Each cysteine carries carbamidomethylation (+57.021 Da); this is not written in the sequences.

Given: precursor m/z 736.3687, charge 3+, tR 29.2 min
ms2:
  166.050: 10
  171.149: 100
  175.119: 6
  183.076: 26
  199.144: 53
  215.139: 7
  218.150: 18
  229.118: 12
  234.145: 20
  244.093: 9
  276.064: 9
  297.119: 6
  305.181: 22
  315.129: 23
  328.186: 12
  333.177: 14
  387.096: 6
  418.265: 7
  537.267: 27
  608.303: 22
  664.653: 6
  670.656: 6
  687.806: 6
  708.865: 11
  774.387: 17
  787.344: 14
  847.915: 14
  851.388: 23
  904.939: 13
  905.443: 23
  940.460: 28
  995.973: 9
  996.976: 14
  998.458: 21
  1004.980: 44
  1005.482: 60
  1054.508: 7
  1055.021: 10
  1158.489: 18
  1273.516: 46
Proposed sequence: VVEANFMSRPHQEYTLASK
Probability correct: 0.99
Modifications: none
Mass error: +0.1 ppm
Intensity explained: 59%
Bond coverage: 10 of 18
Precursor neutral mass: 2206.084 Da
Stretches of unproven order: S8-T15, S18-K19
Assignments:
- 234.145: y2
- 305.181: y3
- 418.265: y4
- 708.865: y12++
- 774.387: y13++
- 847.915: y14++
- 904.939: y15++
- 940.460: y16++
- 1004.980: y17++
- 1054.508: y18++
- 199.144: b2
- 328.186: b3
- 333.177: y6-NH3++
- 995.973: y17-H2O++
- 171.149: a2
- 215.139: TL internal
- 229.118: VE internal
- 905.443: y15++ isotope
- 1005.482: y17++ isotope
Likely co-fragmented peptide: AQDCFNEAGFDAK, 2+, precursor 736.81. Ions: y2 218.150, b3 315.129, y5 537.267, y6 608.303, y8 851.388, y9 998.458, y10 1158.489, y11 1273.516

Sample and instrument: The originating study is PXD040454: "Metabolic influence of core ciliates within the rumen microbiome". The sample was sourced from Capra hircus. Recorded for this sample: material: rumen fluid. Proteolysis was carried out with trypsin. Instrument = Q Exactive HF.